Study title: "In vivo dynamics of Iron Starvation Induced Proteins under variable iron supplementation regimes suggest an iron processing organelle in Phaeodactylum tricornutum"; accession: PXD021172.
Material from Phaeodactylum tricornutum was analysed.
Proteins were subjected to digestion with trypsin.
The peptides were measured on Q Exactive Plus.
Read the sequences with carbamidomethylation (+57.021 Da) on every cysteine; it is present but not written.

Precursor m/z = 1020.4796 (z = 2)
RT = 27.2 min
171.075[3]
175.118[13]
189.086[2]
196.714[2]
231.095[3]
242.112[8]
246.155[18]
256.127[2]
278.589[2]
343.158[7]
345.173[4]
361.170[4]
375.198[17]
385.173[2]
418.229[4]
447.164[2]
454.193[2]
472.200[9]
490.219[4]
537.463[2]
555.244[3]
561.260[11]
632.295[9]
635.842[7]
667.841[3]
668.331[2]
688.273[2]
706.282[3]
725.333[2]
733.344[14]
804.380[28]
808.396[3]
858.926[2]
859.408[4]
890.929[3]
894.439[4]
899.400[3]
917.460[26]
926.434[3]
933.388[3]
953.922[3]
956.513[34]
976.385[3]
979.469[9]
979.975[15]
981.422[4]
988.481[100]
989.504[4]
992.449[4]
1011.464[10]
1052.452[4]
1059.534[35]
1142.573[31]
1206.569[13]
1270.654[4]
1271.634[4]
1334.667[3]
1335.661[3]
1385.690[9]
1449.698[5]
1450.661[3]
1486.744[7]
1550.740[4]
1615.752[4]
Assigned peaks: 175.118 -> y1 +R, 246.155 -> y2 +A, 375.198 -> y3 +E, 561.260 -> y5 +AD, 632.295 -> y6 +A, 733.344 -> y7 +T, 804.380 -> y8 +A, 917.460 -> y9 +L, 1059.534 -> y11 +AA, 1206.569 -> y12 +M(+15.99), 1334.667 -> y13 +K, 667.841 -> y13(2+), 1449.698 -> y14 +D, 890.929 -> y17(2+) +TET, 926.434 -> y18(2+) +A, 189.086 -> b2 +ST, 361.170 -> b4 +AT, 490.219 -> b5 +E, 706.282 -> b7 +TD, 981.422 -> b9 +KM(+15.99), 1052.452 -> b10 +A, 1550.740 -> b16, 1142.573 -> y12-64, 635.842 -> y13-64(2+), 1385.690 -> y14-64, 1486.744 -> y15-64, 894.439 -> y18-64(2+), 171.075 -> b2-18, 242.112 -> b3-18, 343.158 -> b4-18, 472.200 -> b5-18, 688.273 -> b7-18, 988.481 -> p-64(2+), 1011.464 -> p-18(2+), 231.095 -> internal TE, 345.173 -> internal TDK, 1335.661 -> y13 M+1
Proposed sequence: STATETDKM(+15.99)AALATAADEAR [99%]
Modified residues: oxidation on M9
Calculated mass: 2038.9477 Da
Matched intensity: 77%
Bond coverage: 18 of 19
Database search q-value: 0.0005
Protein: Transketolase (PTTT1_LOCUS46362, A0A8J9SVE5)
Taxon: Phaeodactylum tricornutum
Termini: one end was not made by the enzyme